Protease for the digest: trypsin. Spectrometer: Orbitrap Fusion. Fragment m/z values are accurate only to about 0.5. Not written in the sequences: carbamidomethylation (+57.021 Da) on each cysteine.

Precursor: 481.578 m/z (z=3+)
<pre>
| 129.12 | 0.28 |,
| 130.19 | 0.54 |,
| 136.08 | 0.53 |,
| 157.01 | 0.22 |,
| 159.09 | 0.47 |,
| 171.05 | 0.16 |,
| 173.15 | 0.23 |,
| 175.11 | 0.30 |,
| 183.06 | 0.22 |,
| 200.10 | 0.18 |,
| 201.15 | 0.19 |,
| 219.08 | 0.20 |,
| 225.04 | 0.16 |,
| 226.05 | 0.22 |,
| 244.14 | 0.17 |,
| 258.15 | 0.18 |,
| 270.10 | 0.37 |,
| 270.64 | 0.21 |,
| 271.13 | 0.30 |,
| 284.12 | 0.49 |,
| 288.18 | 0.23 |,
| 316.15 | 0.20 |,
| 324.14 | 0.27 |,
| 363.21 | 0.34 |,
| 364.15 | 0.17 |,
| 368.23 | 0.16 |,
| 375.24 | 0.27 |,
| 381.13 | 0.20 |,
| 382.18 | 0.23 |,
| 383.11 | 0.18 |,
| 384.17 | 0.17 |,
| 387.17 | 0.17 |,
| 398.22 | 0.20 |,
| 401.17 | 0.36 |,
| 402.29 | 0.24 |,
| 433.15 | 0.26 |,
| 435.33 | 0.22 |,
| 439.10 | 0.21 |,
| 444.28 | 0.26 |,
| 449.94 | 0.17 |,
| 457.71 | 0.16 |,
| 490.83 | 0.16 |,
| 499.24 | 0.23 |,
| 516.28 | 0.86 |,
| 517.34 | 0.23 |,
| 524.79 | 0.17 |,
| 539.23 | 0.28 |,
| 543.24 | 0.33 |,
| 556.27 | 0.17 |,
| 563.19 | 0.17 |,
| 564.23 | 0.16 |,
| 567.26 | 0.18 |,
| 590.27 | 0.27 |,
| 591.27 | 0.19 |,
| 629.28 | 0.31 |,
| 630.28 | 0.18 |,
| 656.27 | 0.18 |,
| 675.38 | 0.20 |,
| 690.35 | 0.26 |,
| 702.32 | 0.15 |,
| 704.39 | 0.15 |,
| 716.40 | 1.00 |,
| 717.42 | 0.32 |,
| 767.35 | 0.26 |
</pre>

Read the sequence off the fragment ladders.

Taking the precursor at m/z 481.578 with its charge of 3+, we get a neutral mass of 1441.712 Da.

y ions, from the C-terminus, starting at water plus a proton (19.018):
y1 175.11: +156.09 = R
y2 288.18: +113.07 = L/I
y3 401.17: +112.99 = L/I
y4 516.28: +115.11 = D
y5 629.28: +113.00 = L/I
y6 716.40: +87.12 = S
How far from the last y ion to MH+? 726.32 = a gap, not read here

b ladder, read from the N-terminal end, beginning with a proton (1.007):
b2 225.04: +224.03 = a gap consistent with H + S
b3 324.14: +99.10 = V
b4 381.13: +56.99 = G
b5 567.26: +186.13 = W

From b 567.26, y 716.40 and the neutral mass: 160.07 = C(+57.02)

Reading, N- to C-terminus: <gap 224.03>VGWCSLDLLR (unresolved stretches are given as masses). Leu and Ile weigh the same, so both are written L.

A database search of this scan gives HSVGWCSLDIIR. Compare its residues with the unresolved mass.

224.03 Da is HS, whose residues add up to 224.091.
The whole peptide comes to 1441.714 Da, against 1441.712 measured.

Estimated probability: 0.99
Fragment assignments:
| m/z | ion |
|---|---|
| 716.40 | y(6) |
| 516.28 | y(4) |
| 284.12 | b(5)²⁺ |
| 159.09 | Imm-W |
| 270.10 | y(2)-H2O |
| 401.17 | y(3) |
| 717.42 | y(6) isotope |
| 629.28 | y(5) |
| 175.11 | y(1) |
| 539.23 | a(5) |
| 324.14 | b(3) |
| 288.18 | y(2) |
| 517.34 | y(4) isotope |
| 499.24 | y(4)-NH3 |
| 381.13 | b(4) |
| 567.26 | b(5) |
| 225.04 | b(2) |